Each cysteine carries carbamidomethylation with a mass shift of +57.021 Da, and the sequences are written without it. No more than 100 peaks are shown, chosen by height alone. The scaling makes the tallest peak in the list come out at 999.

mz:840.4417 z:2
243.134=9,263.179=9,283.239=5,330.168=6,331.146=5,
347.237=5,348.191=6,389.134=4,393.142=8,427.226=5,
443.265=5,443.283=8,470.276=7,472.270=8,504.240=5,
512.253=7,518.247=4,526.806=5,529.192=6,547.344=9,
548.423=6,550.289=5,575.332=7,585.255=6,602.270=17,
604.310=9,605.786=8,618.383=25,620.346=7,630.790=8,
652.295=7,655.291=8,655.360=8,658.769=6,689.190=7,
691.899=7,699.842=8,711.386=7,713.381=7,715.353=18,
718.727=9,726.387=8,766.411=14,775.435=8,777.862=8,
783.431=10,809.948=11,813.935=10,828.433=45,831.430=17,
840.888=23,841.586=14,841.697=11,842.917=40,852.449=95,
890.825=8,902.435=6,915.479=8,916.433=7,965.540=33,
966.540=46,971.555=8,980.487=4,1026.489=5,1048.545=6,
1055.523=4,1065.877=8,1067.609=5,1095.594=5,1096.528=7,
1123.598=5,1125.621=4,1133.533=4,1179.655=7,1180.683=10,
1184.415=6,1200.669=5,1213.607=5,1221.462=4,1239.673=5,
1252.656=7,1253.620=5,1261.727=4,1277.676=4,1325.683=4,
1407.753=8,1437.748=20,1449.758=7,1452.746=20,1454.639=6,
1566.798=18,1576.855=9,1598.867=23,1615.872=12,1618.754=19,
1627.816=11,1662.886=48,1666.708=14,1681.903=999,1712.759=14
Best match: IEEEK[hydroxyisobutyryl]ISM[Oxidation]ASLLSK
Confidence in the match: tentative, 40%
Observed mass: 1678.869 Da
Fragment assignments: {"243.134": "b2", "443.283": "y4-NH3", "547.344": "y5", "602.270": "b10-NH3++", "618.383": "y6", "715.353": "b5", "828.433": "b6", "831.430": "prec-H2O++", "852.449": "y8", "915.479": "b7", "965.540": "y9", "1133.533": "b9", "1179.655": "y10", "1437.748": "y12", "1566.798": "y13"}

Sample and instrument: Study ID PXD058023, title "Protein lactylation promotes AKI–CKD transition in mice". The sample analysed here came from Mus musculus. Recorded for this sample: material: kidney. The proteins were cleaved with trypsin. Instrument of acquisition: timsTOF Pro. Multiply charged fragments may be listed at their singly charged m/z, since the data were charge-deconvoluted.